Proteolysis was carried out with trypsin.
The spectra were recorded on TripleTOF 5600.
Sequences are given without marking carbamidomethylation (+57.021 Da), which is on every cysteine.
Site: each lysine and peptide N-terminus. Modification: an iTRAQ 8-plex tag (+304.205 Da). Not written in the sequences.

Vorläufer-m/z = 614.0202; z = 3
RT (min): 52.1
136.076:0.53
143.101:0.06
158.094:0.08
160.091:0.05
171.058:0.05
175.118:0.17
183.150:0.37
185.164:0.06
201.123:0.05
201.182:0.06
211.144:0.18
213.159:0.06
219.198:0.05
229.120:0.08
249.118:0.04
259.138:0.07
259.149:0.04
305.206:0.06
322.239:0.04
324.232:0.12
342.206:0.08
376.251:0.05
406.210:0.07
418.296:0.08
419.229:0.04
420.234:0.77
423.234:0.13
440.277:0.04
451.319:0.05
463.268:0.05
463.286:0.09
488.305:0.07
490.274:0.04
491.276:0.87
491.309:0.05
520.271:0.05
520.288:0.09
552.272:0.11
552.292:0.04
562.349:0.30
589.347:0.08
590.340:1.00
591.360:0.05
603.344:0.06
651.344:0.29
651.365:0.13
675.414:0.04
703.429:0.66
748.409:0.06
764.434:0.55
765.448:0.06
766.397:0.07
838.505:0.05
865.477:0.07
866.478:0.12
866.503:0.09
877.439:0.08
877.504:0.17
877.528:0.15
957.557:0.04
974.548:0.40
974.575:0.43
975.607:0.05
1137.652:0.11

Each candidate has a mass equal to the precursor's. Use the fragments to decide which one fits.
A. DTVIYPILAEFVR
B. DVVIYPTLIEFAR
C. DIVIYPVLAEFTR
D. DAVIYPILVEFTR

D, peptide DAVIYPILVEFTR. b and y ions matched in the spectrum: 2 for A, 2 for B, 4 for C and 13 for D.

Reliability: very strong
Interpreted peaks: 136.076 [immonium Y], 158.094 [y1-NH3], 175.118 [y1], 183.150 [int. PI-CO], 185.164 [int. VI-CO], 211.144 [int. PI], 213.159 [int. VI], 259.138 [y2-NH3], 406.210 [y3-NH3], 420.234 [b1], 423.234 [y3], 463.286 [a2], 491.276 [b2], 552.272 [y4], 562.349 [a3], 590.340 [b3], 651.344 [y5], 703.429 [b4], 764.434 [y6], 866.503 [b5], 877.504 [y7], 957.557 [y8-NH3], 974.575 [y8], 1137.652 [y9]